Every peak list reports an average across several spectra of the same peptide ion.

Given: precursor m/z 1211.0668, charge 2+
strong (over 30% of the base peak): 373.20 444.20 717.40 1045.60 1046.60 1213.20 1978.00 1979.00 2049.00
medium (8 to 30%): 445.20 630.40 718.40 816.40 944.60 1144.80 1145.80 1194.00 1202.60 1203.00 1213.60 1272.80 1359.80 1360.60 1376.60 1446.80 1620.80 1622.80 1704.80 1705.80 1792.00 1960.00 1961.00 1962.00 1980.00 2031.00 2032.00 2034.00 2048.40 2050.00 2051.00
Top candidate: NIEEDEASSSSQVTQVSSVAPEK
Reliability: firm, 99%
Elemental formula: C98H161N27O44
Calculated monoisotopic mass: 2420.1191 Da
Source protein: Opsin-1, short-wave-sensitive 2 (opn1sw2, Q9W6A8)
Order not shown by the fragments: N1-A7, S18-V19, P21-K23
Peak annotations: 373.20 y3 | 444.20 y4 | 445.20 y4 isotope | 630.40 y6 | 717.40 y7 | 718.40 y7 isotope | 816.40 y8 | 944.60 y9 | 1045.60 y10 | 1046.60 y10 isotope | 1144.80 y11 | 1272.80 y12 | 1359.80 y13 | 1376.60 b13 | 1446.80 y14 | 1620.80 y16 | 1704.80 b16 | 1705.80 b16 isotope | 1792.00 b17 | 1960.00 b19-H2O | 1961.00 b19-H2O isotope | 1978.00 b19 | 1979.00 b19 isotope | 2031.00 b20-H2O | 2032.00 b20-H2O isotope | 2049.00 b20 | 2050.00 b20 isotope

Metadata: The biological material was derived from Danio rerio. Fragmentation = CID. Fragment m/z values are accurate only to about 0.5.